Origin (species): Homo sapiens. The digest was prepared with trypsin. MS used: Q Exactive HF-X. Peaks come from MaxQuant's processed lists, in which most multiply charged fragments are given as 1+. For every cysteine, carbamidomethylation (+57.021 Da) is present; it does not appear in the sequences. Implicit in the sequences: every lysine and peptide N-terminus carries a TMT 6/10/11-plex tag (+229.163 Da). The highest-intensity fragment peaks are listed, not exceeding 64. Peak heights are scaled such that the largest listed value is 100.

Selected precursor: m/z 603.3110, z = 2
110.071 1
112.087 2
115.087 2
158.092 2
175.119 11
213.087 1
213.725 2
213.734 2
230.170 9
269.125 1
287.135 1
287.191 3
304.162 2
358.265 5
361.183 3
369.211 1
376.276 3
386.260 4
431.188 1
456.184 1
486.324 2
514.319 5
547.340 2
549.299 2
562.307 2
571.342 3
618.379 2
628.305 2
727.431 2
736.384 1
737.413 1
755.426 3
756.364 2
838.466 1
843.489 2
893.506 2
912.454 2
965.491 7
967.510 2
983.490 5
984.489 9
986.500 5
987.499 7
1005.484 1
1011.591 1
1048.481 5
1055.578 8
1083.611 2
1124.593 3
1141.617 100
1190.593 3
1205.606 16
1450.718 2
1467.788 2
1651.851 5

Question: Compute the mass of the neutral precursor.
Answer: Taking the proton mass 1.00728 off the m/z and then multiplying by 2 gives 1204.607 Da.

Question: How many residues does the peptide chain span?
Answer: Residue count: 9.

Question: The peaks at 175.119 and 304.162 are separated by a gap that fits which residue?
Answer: The match is glutamate (E): gap 129.043, residue mass 129.043.

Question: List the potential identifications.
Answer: GVQGPSM[Oxidation]ER - 99%

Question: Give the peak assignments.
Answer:
- y1, 175.12
- cleaved tag, 230.17
- b3, 514.32
- a2, 358.27
- b2, 386.26
- b6, 755.43
- b4, 571.34
- b1, 287.19
- y6-CH4SO, 628.31
- b8-CH4SO, 967.51
- a3, 486.32
- y1-NH3, 158.09
- a6, 727.43
- y2, 304.16
- y7-CH4SO, 756.36
- imm. R-NH3, 112.09
- b7-CH4SO, 838.47
- b6-H2O, 737.41
- y2-NH3, 287.14